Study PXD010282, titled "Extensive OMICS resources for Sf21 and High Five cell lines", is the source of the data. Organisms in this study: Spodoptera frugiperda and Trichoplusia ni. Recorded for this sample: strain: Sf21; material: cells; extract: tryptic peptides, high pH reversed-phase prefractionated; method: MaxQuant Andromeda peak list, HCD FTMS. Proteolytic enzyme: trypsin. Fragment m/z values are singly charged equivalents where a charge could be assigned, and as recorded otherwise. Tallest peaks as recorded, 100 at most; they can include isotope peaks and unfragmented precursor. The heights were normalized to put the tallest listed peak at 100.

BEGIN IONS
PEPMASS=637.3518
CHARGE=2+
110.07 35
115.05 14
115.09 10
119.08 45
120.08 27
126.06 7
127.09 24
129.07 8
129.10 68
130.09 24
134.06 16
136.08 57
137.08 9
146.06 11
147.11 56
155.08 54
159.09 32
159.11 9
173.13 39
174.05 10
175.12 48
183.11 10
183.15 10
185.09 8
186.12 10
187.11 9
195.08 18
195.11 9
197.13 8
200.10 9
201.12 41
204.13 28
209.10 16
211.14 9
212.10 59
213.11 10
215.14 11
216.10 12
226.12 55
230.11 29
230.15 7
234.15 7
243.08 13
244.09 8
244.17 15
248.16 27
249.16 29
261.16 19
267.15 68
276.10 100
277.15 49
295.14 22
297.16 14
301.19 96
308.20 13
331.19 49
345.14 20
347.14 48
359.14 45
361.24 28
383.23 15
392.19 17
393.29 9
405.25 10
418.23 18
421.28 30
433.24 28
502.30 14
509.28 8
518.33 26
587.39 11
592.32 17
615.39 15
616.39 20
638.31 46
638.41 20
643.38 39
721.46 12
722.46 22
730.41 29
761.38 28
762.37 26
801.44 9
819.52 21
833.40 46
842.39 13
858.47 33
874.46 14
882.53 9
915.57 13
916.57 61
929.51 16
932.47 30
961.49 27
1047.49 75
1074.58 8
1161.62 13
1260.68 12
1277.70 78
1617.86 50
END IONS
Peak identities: 147.11 [y_1 +K]; 204.13 [y_2 +G]; 301.19 [y_3 +P]; 721.46 [y_7]; 915.57 [y_9 +PP]; 155.08 [b_2 +GP]; 212.10 [b_3 +G]; 359.14 [b_4 +M(ox)]; 129.10 [y_1-H2O]; 130.09 [y_1-NH3]; 186.12 [y_2-H2O]; 187.11 [y_2-NH3]; 295.14 [b_4-CH4SO]; 392.19 [b_5-CH4SO]; 127.09 [a_2]; 213.11 [b_3 M+1]
Call: GPGM(ox)PPPPIIPGK (prob. 99%)
Monoisotopic mass: 1272.6900 Da; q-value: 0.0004; Observed mass: 1272.689 Da; Residues whose order the peaks leave open: G1-P2, P7-I10